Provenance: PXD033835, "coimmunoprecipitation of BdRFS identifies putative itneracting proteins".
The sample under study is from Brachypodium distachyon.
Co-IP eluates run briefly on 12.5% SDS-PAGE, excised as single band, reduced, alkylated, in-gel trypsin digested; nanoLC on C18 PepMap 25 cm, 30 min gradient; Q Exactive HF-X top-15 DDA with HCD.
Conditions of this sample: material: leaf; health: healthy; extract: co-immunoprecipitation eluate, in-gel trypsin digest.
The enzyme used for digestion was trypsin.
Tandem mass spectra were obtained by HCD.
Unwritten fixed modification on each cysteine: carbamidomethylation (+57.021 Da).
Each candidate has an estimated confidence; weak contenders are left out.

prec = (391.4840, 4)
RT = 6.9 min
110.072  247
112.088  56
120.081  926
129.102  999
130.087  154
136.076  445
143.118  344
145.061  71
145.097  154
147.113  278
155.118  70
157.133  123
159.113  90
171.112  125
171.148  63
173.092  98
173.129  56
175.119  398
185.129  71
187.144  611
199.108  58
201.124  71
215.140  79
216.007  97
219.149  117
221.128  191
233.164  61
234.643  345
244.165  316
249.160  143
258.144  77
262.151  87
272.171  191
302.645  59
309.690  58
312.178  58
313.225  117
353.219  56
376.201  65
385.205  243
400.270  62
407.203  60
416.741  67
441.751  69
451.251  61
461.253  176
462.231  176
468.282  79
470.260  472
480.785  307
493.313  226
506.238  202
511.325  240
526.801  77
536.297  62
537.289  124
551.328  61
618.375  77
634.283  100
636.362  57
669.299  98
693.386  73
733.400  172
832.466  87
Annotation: y1 175.119; y3 468.282; y3++ 234.643; y6++ 385.205; y7++ 441.751; y8++ 470.260; y9++ 526.801; b3 313.225; b5 511.325; y3-NH3 451.251; y6-H2O++ 376.201; y8-H2O++ 461.253; b5-H2O 493.313; internal GIS 258.144; immonium H 110.072; immonium R-NH3 112.088
Candidate peptides:
1. KLAPTIGISVDHRR - confident
Molecular formula: C68H119N23O19 | Matched intensity: 27% | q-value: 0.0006 | Measured neutral mass: 1561.907 Da | Order not shown by the fragments: K1-A3, P4-T5, S9-D11, H12-R13